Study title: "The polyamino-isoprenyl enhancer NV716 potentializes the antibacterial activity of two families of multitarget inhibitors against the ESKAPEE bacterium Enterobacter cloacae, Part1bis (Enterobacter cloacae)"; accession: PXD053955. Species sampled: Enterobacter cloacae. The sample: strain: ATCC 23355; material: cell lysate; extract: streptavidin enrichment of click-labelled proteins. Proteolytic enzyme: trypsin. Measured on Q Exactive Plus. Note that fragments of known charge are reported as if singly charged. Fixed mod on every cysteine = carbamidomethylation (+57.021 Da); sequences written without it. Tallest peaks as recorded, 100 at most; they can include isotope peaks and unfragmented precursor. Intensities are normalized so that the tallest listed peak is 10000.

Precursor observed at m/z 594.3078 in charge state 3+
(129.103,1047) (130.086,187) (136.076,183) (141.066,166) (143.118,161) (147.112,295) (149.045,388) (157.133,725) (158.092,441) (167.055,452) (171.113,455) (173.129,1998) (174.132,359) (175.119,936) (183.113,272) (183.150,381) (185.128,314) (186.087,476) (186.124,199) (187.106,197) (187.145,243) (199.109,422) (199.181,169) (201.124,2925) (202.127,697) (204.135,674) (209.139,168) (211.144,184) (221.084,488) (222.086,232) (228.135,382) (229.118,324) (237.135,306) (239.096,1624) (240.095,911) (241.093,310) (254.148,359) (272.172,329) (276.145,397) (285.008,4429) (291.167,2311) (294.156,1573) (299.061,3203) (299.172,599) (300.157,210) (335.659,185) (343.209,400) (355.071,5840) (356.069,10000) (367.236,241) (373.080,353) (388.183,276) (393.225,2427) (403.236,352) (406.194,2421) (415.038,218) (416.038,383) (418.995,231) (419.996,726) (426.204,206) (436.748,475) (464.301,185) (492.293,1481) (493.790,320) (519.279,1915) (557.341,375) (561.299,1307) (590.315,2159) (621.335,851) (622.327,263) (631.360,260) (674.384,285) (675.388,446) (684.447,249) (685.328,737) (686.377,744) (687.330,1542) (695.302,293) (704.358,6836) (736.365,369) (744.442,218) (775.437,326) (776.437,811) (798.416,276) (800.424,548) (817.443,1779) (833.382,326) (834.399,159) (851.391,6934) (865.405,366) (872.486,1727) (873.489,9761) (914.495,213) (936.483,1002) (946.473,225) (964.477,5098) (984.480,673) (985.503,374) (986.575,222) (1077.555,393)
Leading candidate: GVHVVEDDLLNALDSGK, 0.99
Modified residues: none | Error: +0.7 ppm | Explained intensity: 41% | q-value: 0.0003 | Species: Enterobacter cloacae | Neutral mass: 1779.902 Da
Peaks accounted for: 129.103 a2, 130.086 y1-NH3, 147.112 y1, 186.124 y2-H2O, 187.106 y2-NH3, 204.135 y2, 276.145 b3-H2O, 291.167 y3, 294.156 b3, 299.172 internal LNA, 300.157 internal ALD, 388.183 y4-H2O, 393.225 b4, 406.194 y4, 464.301 a5, 492.293 b5, 519.279 y5, 590.315 y6, 621.335 b6, 687.330 y7-NH3, 704.358 y7, 736.365 b7, 800.424 y8-NH3, 817.443 y8, 833.382 b8-H2O, 834.399 b8-H2O iso1, 851.391 b8, 936.483 a9, 946.473 b9-H2O, 964.477 b9, 1077.555 b10